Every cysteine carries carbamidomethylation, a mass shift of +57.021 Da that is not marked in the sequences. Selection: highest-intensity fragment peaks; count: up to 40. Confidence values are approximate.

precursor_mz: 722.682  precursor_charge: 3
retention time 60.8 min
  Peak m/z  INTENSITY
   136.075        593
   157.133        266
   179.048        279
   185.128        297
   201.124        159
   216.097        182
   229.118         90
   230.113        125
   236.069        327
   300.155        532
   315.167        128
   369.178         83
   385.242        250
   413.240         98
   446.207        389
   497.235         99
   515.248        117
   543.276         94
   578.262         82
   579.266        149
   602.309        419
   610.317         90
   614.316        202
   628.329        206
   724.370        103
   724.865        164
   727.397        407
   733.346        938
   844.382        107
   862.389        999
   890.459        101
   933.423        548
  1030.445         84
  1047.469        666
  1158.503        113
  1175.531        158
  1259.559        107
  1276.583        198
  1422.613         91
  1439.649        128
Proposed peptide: IADISQVYTQNAEMRPLGC [very high]
PTMs: only the fixed ones
Calculated mass: 2165.0245 Da
Bond coverage: 15 of 18
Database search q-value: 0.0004
Protein match: Proteasome subunit alpha type-6 (PSMA6, P60900)
Residues: 118-136
Organism: Homo sapiens
Measured neutral mass: 2165.024 Da
Order not fixed by the main ion series: I1-A2, S5-Q6, P16-L17
Fragment ions:
  862.389 y7
  733.346 y6
  1047.469 y9
  136.075 imm. Y
  933.423 y8
  300.155 b3
  602.309 y5
  727.397 b7
  446.207 y4
  236.069 y2
  185.128 b2
  179.048 y1
  157.133 a2
  385.242 a4
  628.329 b6
  1276.583 y11
  216.097 internal SQ
  201.124 internal IS
  1175.531 y10
  579.266 y10-H2O^2+
  1439.649 y12
  315.167 internal SQV
  230.113 internal TQ
  1158.503 y10-NH3
  844.382 y7-H2O
  1259.559 y11-NH3
  890.459 b8
  413.240 b4
  1422.613 y12-NH3
  229.118 internal DI
  610.317 b6-H2O
  1030.445 y9-NH3

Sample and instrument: Taxonomy: Homo sapiens. Experimental condition: material: colon biopsy tissue; clinical group: severe ulcerative colitis; treatment: none (no infliximab history). Protease used: trypsin. Tandem mass spectra were obtained on Orbitrap Exploris 480 by means of HCD fragmentation.